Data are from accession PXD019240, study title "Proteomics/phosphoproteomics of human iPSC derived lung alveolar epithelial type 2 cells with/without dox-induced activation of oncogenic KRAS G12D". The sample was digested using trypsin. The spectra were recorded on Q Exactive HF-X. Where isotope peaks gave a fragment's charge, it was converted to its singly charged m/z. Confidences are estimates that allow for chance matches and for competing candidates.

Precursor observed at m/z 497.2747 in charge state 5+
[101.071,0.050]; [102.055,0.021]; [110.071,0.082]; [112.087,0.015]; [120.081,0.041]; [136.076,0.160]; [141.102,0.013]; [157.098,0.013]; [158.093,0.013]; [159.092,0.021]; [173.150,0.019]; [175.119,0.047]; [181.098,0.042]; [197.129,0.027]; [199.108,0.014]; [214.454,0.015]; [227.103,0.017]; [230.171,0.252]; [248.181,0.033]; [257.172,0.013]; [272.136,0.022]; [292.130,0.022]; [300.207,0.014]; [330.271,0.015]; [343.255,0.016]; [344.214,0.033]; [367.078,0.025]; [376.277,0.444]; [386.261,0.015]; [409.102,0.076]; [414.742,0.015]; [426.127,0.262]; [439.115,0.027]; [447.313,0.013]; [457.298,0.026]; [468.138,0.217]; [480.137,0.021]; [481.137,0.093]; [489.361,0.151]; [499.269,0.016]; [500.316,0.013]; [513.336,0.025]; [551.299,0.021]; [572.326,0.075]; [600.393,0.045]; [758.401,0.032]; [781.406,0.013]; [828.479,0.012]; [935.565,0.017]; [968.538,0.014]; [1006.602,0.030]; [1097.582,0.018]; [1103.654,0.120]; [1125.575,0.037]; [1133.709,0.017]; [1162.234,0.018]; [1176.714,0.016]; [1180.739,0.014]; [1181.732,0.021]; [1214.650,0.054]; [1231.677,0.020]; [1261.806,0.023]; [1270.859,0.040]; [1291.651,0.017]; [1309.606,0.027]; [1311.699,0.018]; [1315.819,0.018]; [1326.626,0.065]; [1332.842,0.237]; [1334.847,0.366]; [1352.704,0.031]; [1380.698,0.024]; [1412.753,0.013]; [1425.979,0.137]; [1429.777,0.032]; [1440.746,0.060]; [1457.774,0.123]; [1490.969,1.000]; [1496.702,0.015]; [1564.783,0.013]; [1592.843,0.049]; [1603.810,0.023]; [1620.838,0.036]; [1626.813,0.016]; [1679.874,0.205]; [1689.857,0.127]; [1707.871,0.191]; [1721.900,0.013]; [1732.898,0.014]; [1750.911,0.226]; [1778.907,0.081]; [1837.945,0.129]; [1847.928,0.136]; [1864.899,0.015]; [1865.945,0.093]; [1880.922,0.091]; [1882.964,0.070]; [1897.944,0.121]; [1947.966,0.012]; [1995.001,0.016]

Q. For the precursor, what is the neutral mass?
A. Result 2481.337 Da; calc: (m/z − 1.00728) × 5.

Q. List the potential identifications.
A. (+229.16)-NREELGFRPEYSASQLK(+229.16) - 0.99

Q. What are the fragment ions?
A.
376.277,y1
489.361,y2
344.214,b1
500.316,b2
758.401,b4
1231.677,b8
1457.774,b10
1620.838,b11
1707.871,b12
1778.907,b13
1865.945,b14
600.393,y3-17
1214.650,b8-17
1311.699,b9-17
1440.746,b10-17
1603.810,b11-17
1689.857,b12-18
1847.928,b14-18
1429.777,a10
1592.843,a11
1679.874,a12
1750.911,a13
1837.945,a14
101.071,Imm-Q
102.055,Imm-E
112.087,Imm-R-17
120.081,Imm-F
136.076,Imm-Y
230.171,whole tag

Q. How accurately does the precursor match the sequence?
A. -0.4 ppm, based on a calculated m/z of 497.2749.

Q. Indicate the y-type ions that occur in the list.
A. y1 and y2.